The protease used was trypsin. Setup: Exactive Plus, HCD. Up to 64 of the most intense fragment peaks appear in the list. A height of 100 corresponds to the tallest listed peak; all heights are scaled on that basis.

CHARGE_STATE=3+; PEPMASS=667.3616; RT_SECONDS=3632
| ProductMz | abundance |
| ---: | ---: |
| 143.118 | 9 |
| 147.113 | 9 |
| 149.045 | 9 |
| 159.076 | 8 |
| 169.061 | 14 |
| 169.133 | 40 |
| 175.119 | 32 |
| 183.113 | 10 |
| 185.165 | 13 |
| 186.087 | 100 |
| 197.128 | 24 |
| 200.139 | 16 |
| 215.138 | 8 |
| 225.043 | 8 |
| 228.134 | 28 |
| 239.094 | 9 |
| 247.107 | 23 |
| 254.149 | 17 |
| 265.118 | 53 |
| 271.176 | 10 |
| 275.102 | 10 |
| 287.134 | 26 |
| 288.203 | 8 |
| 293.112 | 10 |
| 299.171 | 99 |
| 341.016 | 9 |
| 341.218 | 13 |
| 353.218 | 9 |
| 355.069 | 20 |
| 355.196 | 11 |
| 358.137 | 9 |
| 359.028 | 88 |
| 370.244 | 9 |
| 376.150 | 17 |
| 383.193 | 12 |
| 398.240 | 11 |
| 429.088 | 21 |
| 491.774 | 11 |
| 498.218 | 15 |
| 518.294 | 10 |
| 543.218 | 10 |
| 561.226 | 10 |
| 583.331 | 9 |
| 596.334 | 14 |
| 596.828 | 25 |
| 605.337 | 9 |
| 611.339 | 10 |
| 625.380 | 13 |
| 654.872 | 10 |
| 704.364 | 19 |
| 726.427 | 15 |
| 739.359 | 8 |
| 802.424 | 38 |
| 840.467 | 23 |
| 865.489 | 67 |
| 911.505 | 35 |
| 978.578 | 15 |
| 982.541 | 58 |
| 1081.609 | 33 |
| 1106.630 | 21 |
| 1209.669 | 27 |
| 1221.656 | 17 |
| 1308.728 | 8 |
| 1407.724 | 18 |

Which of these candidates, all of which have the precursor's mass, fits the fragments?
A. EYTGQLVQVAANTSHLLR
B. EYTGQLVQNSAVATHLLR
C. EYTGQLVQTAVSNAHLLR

A (EYTGQLVQVAANTSHLLR). b and y ions matched to peaks: 14 for A, 8 for B and 8 for C.

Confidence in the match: strong
Assignments: 299.171: internal GQL | 982.541: y9 | 265.118: a2 | 911.505: y8 | 1081.609: y10 | 175.119: y1 | 1209.669: y11 | 287.134: internal TGQ | 596.828: y11-NH3²⁺ | 840.467: y7 | 376.150: b3-H2O | 726.427: y6 | 596.334: y11-H2O²⁺ | 341.218: internal QLV | 625.380: y5 | 491.774: y9²⁺ | 398.240: internal GQLV | 271.176: y2-NH3 | 654.872: y12²⁺ | 293.112: b2 | 275.102: b2-H2O | 561.226: b5-H2O | 605.337: y11²⁺ | 1308.728: y12 | 288.203: y2